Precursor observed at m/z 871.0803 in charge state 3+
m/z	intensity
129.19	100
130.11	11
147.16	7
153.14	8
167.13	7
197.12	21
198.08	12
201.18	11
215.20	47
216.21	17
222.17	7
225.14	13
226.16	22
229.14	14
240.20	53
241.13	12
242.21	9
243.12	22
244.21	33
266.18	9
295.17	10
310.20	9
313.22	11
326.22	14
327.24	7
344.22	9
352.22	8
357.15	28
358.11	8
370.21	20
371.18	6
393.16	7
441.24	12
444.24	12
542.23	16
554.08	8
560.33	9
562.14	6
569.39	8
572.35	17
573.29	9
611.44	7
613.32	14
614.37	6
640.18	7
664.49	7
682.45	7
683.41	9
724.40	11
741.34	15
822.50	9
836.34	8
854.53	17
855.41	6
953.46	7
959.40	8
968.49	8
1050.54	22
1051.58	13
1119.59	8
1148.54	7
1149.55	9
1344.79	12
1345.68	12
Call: ELEKPMQSKPQS(ph)PVIQATAGS(ph)PK
Assignment confidence: likely, 70%
Could also be: ELEKPMQS(ph)KPQSPVIQATAGS(ph)PK, long shot, 25%
Protein's organism: Mus musculus
Observed mass: 2610.219 Da
Peak annotations (first sequence):
* 129.19 = y1-H2O
* 215.20 = a2
* 244.21 = y2
* 1050.54 = y11-H3PO4
* 243.12 = b2
* 370.21 = y4-H3PO4
* 854.53 = y9-H3PO4
* 542.23 = y6-H3PO4
* 741.34 = y8-H3PO4
* 613.32 = y7-H3PO4
* 225.14 = b2-H2O
* 1345.68 = y13-H3PO4
* 441.24 = y5-H3PO4
* 313.22 = y3-H3PO4
* 344.22 = a3
* 683.41 = b12-H3PO4 2+
* 554.08 = b14 3+
* 569.39 = a5
* 1148.54 = y11
* 393.16 = y3-H2O
* 953.46 = y10-H3PO4
* 147.16 = y1
* 614.37 = y7-H3PO4 isotope
* 855.41 = y9-H3PO4 isotope

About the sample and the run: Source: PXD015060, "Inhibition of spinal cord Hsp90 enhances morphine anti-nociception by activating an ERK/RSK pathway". Sample from Mus musculus. Experimental condition: material: spinal cord lysate; extract: SDS-PAGE gel slice, in-gel trypsin digest. Spectrometer: Orbitrap Fusion Lumos. The fragment scans are low resolution (about ±0.5 m/z).